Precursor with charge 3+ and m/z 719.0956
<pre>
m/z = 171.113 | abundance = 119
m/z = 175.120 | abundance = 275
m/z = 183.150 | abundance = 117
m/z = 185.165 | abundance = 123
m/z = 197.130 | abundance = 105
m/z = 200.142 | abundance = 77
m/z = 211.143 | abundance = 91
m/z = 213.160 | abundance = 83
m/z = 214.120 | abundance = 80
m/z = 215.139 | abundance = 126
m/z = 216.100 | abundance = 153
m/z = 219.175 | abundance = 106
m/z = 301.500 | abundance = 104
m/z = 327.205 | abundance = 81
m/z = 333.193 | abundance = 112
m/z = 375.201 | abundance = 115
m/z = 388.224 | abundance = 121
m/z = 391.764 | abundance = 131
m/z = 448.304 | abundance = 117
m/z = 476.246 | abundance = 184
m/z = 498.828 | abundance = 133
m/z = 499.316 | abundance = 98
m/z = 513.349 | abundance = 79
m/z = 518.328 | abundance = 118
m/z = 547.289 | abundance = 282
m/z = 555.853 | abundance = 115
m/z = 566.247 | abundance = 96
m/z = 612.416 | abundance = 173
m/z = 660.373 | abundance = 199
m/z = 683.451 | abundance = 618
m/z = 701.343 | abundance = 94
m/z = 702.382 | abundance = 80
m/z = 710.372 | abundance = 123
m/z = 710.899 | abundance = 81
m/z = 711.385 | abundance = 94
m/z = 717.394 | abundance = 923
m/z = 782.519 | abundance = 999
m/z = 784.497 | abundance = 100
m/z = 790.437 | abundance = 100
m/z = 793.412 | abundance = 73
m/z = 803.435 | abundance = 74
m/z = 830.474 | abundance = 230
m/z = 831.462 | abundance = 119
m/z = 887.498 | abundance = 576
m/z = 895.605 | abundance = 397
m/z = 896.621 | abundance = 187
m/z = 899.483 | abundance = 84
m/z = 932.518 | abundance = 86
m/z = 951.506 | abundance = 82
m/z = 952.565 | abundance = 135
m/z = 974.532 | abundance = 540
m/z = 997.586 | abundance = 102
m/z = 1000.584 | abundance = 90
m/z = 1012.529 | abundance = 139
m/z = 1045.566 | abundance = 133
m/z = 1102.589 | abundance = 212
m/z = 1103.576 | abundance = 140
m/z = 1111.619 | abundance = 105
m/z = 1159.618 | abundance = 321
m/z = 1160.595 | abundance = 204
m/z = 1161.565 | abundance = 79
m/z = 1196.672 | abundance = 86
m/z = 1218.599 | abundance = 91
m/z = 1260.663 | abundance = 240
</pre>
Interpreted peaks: 171.113 int(GL) | 175.120 y1 | 185.165 int(LV-CO) | 197.130 int(IT-H2O) | 213.160 int(LV) | 215.139 int(IT) | 216.100 int(TGG) | 375.201 y3 | 391.764 b8²⁺ | 448.304 b9²⁺ | 476.246 y4 | 498.828 b10²⁺ | 513.349 b5 | 518.328 b11-H2O²⁺ | 547.289 y5 | 555.853 b12²⁺ | 612.416 b6 | 660.373 y6 | 683.451 b7 | 717.394 y7 | 782.519 b8 | 830.474 y8 | 887.498 y9 | 895.605 b9 | 974.532 y10 | 1045.566 y11 | 1102.589 y12 | 1159.618 y13 | 1260.663 y14
Call: SVK[Dimethyl]GLVAVITGGASGLGLATAER 50%
Neutral mass: 2154.265 Da

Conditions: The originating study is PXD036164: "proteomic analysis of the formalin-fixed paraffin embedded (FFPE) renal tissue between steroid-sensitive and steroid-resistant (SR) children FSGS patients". The sample analysed here came from Homo sapiens. Recorded for this sample: material: kidney biopsy, formalin-fixed paraffin-embedded; clinical group: focal segmental glomerulosclerosis (children). The peptides come from proteins digested with trypsin. Fragmentation was carried out by HCD, with Q Exactive HF as the instrument.